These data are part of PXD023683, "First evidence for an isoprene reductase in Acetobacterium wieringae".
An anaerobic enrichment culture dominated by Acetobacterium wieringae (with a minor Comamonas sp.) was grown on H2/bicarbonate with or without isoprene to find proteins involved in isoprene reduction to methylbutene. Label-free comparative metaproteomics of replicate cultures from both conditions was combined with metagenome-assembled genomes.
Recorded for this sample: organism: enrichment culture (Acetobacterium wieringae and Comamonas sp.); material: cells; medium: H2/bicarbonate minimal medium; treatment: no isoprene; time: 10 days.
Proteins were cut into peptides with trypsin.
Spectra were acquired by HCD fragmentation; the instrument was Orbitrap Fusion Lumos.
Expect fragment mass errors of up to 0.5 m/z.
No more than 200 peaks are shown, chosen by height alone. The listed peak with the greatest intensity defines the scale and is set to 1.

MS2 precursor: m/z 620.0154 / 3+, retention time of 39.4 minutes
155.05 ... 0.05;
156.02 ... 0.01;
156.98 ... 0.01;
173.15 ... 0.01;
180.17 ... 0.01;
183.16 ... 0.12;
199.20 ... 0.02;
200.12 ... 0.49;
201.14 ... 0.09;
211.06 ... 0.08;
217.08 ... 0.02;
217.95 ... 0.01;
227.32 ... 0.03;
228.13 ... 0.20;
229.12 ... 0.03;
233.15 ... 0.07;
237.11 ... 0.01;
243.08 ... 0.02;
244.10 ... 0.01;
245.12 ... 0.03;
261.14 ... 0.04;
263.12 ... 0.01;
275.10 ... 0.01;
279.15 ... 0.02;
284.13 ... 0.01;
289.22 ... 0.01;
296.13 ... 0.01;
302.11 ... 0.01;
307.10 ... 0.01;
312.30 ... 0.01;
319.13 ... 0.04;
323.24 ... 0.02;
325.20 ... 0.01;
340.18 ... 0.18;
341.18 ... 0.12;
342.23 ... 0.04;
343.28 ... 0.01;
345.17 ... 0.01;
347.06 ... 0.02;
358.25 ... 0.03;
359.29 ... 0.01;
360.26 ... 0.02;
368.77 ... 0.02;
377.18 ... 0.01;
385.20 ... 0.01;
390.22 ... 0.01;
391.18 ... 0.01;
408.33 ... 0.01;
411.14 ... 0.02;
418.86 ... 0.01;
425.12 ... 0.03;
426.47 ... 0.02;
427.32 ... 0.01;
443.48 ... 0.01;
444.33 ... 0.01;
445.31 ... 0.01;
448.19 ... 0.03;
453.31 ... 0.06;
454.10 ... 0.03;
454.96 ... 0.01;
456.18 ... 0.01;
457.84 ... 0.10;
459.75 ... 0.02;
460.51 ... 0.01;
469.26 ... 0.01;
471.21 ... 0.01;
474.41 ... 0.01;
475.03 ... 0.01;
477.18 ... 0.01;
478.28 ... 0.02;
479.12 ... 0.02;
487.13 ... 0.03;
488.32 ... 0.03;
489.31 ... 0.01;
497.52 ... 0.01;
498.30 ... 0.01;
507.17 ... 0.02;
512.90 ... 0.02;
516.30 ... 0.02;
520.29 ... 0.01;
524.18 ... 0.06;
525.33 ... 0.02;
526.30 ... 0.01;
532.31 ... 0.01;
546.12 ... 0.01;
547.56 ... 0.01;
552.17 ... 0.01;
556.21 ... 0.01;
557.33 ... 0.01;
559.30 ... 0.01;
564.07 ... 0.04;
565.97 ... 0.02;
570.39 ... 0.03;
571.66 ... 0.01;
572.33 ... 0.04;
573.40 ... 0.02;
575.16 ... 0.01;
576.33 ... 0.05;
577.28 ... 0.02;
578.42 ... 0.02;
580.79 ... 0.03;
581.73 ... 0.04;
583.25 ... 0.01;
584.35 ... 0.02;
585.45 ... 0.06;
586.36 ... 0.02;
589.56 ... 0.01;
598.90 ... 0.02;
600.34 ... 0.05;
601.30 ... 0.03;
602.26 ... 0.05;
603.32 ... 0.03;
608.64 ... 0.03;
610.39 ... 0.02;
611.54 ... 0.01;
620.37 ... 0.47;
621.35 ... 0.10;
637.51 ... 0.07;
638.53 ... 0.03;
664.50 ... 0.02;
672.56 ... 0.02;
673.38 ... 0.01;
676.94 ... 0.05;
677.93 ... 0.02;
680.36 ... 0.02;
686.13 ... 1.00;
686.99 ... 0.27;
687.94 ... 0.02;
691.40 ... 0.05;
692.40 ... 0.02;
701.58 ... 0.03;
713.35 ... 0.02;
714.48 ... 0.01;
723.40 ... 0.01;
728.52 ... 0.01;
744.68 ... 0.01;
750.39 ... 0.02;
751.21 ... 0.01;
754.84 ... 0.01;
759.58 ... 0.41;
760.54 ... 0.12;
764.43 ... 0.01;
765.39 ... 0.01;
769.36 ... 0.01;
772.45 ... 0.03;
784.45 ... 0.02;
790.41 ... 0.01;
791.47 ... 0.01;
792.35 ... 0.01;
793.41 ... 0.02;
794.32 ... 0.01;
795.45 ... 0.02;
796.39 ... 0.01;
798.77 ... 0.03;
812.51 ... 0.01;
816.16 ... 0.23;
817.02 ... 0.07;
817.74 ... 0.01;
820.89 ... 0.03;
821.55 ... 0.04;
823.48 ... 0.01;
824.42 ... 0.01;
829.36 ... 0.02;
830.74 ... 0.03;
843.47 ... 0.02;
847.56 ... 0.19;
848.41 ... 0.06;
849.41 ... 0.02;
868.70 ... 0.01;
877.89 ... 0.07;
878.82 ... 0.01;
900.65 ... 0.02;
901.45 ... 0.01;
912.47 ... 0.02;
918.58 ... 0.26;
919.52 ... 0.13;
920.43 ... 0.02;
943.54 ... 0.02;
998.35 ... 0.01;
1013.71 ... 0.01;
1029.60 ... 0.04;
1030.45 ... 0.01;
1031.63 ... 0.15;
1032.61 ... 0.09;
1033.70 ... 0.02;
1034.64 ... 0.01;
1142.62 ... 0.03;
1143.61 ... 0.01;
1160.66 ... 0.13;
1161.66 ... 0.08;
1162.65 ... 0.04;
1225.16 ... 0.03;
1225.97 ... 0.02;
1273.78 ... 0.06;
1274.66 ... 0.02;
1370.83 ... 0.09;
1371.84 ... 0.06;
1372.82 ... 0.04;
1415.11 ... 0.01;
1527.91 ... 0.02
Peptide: NILFPLEIAGVDKETAK
How sure: 99%
Mods: none
Elemental formula: C85H140N20O26
Bonds covered: 9 of 16
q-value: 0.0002
Measured neutral mass: 1857.024 Da
Assignments: 200.12 = a2+ or y2-H2O+, 228.13 = b2+, 448.19 = y4+, 457.84 = y13+++, 488.32 = b4+, 489.31 = b4+ iso1, 516.30 = y10++, 580.79 = y11++, 584.35 = b11++, 585.45 = b5+, 586.36 = b5+ iso1, 637.51 = y12++, 686.13 = y13++, 691.40 = y6+, 692.40 = y6+ iso1, 759.58 = y14++, 772.45 = y7-H2O+, 816.16 = y15++, 847.56 = y8+ or b16-H2O++, 918.58 = y9+, 919.52 = y9+ iso1, 1031.63 = y10+, 1032.61 = y10+ iso1, 1142.62 = y11-H2O+, 1143.61 = y11-H2O+ iso1, 1160.66 = y11+, 1161.66 = y11+ iso1, 1273.78 = y12+, 1274.66 = y12+ iso1, 1370.83 = y13+, 1371.84 = y13+ iso1